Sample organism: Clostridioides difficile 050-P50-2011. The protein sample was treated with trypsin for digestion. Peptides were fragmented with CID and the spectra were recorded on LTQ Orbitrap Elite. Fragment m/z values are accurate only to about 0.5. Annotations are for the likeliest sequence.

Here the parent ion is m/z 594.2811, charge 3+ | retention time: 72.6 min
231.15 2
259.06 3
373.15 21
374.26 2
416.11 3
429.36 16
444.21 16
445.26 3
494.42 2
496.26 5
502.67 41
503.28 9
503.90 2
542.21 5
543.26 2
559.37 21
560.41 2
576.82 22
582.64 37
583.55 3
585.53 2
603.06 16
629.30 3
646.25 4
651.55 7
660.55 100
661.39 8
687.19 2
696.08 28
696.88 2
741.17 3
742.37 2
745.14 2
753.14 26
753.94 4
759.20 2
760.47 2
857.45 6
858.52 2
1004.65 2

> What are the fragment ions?
857.45 (y7); 429.36 (y7++); 502.67 (y8++); 603.06 (y10++); 660.55 (y11++); 696.08 (y12++); 753.14 (y13++); 629.30 (y5-NH3); 259.06 (b2-H2O); 444.21 (b4-H2O); 759.20 (b7-H2O); 373.15 (b3-H2O or y9+++); 559.37 (y9++ or b10-H2O++); 445.26 (b4-H2O isotope); 858.52 (y7 isotope)

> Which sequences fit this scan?
1. EFNADSIFPNFTHNK: 99%

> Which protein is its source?
P-type Ca(2+) transporter (BN1095_260025, A0A069A961), residues 845 to 859 (other genes whose proteins hold it: 3).

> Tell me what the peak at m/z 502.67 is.
The ion y8++ gives the peak at m/z 502.67; it corresponds to the last 8 residues (FPNFTHNK), charge 2+.

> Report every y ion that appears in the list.
y7, y8, y10, y11, y12 and y13.